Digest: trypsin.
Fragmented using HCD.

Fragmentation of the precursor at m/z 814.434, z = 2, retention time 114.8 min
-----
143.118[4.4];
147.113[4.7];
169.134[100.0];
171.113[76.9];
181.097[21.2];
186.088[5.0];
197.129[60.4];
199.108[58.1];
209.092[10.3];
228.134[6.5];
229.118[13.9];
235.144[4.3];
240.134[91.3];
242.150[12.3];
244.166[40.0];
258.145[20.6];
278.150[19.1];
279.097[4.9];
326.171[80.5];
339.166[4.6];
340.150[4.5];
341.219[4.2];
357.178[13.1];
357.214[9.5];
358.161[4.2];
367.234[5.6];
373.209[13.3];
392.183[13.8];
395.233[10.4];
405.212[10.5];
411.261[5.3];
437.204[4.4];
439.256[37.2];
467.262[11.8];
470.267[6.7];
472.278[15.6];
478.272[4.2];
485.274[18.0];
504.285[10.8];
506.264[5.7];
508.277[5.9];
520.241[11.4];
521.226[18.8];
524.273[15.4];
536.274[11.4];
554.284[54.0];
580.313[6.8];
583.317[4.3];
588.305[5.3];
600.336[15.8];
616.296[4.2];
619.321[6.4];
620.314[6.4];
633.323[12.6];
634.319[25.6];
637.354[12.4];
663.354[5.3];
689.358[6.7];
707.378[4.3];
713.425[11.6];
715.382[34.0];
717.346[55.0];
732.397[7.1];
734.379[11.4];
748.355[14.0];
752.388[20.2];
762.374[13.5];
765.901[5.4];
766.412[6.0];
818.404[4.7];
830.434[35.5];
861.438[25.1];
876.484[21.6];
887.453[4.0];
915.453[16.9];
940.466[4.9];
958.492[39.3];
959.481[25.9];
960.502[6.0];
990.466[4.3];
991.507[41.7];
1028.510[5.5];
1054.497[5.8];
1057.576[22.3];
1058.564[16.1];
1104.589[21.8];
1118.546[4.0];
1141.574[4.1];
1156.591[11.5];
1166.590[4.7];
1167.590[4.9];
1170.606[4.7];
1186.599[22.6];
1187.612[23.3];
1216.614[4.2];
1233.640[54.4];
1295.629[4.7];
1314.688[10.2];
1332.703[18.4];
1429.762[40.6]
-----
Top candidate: PTPVELDYIQVEKP - confident
Mods: none
Chemical formula: C75H118N16O24
Calculated mass: 1626.8505 Da
Bonds covered: 12 of 13
From protein: Transcription termination/antitermination protein NusG (nusG, Q6MJ02)
Location: 164-177
Protein's organism: Bdellovibrio bacteriovorus
Residues the ladder does not order: K13-P14
Explained peaks: 326.171 (internal-PVE); 171.113 (a2+); 199.108 (b2+); 717.346 (internal-PVELDY); 1233.640 (y10+); 554.284 (internal-PVELD); 991.507 (y8+); 1429.762 (y12+); 244.166 (y2+); 439.256 (internal-PVEL); 715.382 (y12++); 1104.589 (y9+); 876.484 (y7+); 181.097 (b2-H2O+); 752.388 (b7+); 278.150 (b3-H2O+); 521.226 (internal-ELDY); 1332.703 (y11+); 485.274 (internal-QVEK); 915.453 (b8+); 600.336 (y5+); 472.278 (y4+); 524.273 (b5+); 392.183 (internal-LDY); 373.209 (y3+); 357.178 (internal-QVE); 637.354 (b6+); 713.425 (y6+); 1156.591 (b10+); 520.241 (internal-DYIQ); 734.379 (b7-H2O+); 504.285 (internal-YIQV); 405.212 (internal-YIQ); 395.233 (b4+); 1314.688 (y11-H2O+); 357.214 (internal-VEK); 506.264 (b5-H2O+); 367.234 (a4+); 765.901 (y13++); 339.166 (internal-QVE-H2O); 340.150 (internal-ELD-H2O); 583.317 (y5-NH3+); 358.161 (internal-ELD); 341.219 (internal-IQV); 1216.614 (y10-NH3+); 887.453 (a8+)